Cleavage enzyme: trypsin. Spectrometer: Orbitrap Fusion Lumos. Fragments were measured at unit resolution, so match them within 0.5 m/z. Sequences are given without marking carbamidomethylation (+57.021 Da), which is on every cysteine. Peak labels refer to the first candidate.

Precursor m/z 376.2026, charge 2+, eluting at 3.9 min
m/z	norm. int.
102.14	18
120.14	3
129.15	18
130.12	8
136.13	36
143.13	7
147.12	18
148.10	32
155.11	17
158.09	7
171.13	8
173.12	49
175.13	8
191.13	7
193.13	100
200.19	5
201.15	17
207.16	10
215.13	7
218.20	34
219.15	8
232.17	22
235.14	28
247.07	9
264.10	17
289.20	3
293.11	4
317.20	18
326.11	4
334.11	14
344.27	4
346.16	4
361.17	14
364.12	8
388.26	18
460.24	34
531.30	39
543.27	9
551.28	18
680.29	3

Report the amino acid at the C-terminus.
K (lysine).

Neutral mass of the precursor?
It comes to 750.391 Da, via (m/z − 1.00728) × 2.

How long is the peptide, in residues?
7 residues long.

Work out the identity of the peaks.
129.15,y1-H2O
136.13,imm Y
147.12,y1
173.12,a2
200.19,y2-H2O
201.15,b2 or y2-NH3
218.20,y2
317.20,y3
346.16,b3-H2O
364.12,b3
388.26,y4
551.28,y5
680.29,y6

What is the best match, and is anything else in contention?
  AEYAVAK - 99%

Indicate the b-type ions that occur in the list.
b3.